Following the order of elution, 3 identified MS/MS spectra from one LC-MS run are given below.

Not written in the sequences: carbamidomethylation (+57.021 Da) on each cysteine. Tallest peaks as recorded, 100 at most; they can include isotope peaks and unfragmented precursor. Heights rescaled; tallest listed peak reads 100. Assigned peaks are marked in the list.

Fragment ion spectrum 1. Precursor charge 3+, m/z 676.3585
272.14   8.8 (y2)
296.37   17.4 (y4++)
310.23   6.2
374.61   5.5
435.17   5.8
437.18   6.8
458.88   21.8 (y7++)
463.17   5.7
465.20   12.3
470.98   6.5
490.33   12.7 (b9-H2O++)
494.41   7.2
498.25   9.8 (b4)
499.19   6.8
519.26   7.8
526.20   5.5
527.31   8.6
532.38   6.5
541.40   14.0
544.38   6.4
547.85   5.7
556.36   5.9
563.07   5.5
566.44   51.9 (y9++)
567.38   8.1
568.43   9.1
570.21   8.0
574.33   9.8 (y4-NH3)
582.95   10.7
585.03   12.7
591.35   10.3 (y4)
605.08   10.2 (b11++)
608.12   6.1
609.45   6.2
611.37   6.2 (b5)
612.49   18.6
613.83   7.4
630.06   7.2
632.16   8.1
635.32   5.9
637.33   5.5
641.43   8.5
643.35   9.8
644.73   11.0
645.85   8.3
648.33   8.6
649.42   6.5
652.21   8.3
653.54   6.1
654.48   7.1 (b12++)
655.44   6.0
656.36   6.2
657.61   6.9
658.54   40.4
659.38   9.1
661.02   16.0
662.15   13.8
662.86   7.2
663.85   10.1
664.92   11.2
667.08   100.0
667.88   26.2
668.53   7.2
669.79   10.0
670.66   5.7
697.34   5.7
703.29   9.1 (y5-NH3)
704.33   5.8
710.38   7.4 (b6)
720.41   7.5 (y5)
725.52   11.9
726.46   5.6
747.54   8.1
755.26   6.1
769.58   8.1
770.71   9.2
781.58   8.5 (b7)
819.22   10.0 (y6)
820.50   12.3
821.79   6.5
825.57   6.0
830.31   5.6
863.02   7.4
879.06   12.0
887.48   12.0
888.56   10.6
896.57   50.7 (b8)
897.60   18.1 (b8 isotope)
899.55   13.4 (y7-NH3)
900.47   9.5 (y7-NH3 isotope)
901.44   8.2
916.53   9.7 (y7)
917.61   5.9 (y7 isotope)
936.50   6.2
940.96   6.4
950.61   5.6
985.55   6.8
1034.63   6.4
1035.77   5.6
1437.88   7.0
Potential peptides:
- RFGHLVADTNPVEYRPR | 99%
Modifications: none
Order not fixed by the main ion series: R1-H4, T9-N10, Y14-R15, P16-R17

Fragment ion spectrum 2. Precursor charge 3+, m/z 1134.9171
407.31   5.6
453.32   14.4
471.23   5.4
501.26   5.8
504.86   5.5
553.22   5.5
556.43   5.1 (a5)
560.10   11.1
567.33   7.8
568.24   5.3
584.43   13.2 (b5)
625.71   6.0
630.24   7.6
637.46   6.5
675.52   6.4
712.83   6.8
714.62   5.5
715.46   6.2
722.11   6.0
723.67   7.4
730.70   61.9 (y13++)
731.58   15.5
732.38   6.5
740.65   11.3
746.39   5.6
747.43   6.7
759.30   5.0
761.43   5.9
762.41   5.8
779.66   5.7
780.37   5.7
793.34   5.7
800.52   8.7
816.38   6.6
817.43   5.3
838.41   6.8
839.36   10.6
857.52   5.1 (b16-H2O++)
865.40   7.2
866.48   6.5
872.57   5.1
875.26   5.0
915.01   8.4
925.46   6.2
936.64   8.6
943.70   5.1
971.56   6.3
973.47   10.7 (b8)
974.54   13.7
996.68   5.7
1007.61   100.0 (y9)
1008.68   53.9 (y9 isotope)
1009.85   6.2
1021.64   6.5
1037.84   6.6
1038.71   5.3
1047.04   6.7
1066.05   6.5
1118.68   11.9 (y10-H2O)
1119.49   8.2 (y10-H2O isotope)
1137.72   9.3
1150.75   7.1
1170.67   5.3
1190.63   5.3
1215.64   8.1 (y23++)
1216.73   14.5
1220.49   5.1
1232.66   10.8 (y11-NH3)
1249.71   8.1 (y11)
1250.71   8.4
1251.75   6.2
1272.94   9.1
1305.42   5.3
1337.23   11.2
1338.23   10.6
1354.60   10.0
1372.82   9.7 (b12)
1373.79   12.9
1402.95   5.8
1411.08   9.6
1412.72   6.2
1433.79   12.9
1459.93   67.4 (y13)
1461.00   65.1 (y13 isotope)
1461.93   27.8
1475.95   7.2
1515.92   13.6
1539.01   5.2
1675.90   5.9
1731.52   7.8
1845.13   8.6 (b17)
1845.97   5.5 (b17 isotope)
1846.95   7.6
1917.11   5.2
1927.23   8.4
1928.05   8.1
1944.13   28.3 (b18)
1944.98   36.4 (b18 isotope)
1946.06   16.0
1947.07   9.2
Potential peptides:
- IVDQQFELGDQVCAAGLVPILEPEVDIHAAR | 90%
Modifications: only the fixed ones
Order not fixed by the main ion series: I1-Q5, F6-L8, G9-V12, C13-L17, P19-I20, L21-E22, P23-R31

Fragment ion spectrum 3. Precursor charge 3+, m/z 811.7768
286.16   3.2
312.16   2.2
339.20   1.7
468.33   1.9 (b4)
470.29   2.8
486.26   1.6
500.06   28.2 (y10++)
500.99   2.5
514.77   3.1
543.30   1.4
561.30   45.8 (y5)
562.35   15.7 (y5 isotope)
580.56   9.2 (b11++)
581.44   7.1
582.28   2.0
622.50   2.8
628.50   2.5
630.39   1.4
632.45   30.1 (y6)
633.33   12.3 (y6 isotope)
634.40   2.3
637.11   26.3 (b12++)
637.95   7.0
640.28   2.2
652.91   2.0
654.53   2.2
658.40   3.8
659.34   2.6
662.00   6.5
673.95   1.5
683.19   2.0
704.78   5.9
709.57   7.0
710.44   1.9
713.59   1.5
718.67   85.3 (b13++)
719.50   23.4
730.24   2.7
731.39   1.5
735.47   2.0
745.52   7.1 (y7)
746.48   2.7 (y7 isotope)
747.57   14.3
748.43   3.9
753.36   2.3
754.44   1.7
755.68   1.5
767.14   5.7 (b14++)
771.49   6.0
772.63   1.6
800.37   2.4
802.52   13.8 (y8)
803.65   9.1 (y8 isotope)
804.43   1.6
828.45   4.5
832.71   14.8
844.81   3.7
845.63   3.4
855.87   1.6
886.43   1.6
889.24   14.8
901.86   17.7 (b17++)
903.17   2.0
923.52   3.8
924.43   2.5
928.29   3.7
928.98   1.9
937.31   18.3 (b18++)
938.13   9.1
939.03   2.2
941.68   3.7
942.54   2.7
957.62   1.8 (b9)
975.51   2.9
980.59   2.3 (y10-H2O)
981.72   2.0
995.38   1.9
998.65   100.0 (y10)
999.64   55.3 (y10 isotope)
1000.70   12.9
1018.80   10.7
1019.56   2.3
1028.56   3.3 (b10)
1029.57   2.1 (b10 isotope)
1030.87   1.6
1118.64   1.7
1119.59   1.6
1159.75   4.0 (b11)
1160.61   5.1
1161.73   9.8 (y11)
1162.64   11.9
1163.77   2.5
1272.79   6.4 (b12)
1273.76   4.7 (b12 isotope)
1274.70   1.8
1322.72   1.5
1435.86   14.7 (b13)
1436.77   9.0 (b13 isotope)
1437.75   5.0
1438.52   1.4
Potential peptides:
- RPDVFGITAAMLYPVGLAPFAAR | 99%
Modifications: none
Order not fixed by the main ion series: R1-V4, F5-A9, P19-R23

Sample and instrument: The specimen is from Cutibacterium granulosum DSM 20700. The protease used was trypsin. Tandem mass spectra were obtained on Orbitrap Fusion Lumos by means of CID fragmentation. Expect fragment mass errors of up to 0.5 m/z.